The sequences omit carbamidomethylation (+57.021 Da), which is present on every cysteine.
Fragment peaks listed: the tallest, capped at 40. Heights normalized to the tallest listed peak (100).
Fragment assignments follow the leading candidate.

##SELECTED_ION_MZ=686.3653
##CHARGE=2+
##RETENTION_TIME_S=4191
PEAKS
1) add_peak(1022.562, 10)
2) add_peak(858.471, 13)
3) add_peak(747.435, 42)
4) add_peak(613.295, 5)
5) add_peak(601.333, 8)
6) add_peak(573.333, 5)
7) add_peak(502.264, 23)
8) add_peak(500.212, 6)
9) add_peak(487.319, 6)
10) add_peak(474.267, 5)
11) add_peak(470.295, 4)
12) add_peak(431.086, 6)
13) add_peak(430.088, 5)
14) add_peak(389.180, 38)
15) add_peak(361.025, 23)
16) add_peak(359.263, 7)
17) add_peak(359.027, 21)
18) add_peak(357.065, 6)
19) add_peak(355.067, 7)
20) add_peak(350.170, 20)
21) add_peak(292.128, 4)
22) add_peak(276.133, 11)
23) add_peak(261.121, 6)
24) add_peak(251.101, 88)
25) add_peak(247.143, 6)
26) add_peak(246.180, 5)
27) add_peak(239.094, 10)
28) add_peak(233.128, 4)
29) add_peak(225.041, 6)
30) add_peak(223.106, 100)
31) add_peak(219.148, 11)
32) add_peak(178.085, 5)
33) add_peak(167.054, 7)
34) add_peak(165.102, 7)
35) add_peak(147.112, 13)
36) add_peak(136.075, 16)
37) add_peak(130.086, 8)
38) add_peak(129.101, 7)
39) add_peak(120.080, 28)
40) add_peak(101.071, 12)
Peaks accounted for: 101.071 [imm(Q)]; 120.080 [imm(F)]; 129.101 [y(1)-H2O]; 130.086 [y(1)-NH3]; 136.075 [imm(Y)]; 147.112 [y(1)]; 219.148 [internal VF-CO]; 223.106 [a(2)]; 233.128 [internal PY-CO]; 246.180 [y(2)]; 247.143 [internal VF]; 251.101 [b(2)]; 261.121 [internal PY]; 276.133 [internal FQ]; 292.128 [internal YQ]; 350.170 [b(3)]; 359.263 [y(3)]; 389.180 [internal QPY]; 470.295 [y(4)-NH3]; 487.319 [y(4)]; 502.264 [internal PYQL]; 601.333 [internal PYQLV]; 747.435 [y(6)]; 858.471 [y(7)-NH3]; 1022.562 [y(8)]
Proposed peptide: SYVFQPYQLVK [0.99]
PTMs: none
Elemental formula: C67H98N14O17
Calculated monoisotopic mass: 1370.7234 Da
Error: -5.4 ppm
Intensity explained: 80%
Species: Nitrospira moscoviensis
Residues whose order the peaks leave open: S1-Y2, F4-Q5, P6-Y7

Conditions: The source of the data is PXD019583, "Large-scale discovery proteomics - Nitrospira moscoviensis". Sample from Nitrospira moscoviensis. Experimental condition: run type: fraction series; strain: M-1; genome: NZ_CP011801.1; material: cells; medium: NOB mineral salts medium with nitrite; setting: membrane bioreactor, steady state; extract: soluble protein fraction, high pH reversed-phase fractionated; fraction: high pH fraction 5. Digestion enzyme: trypsin. Measurements were performed with Q Exactive as the instrument.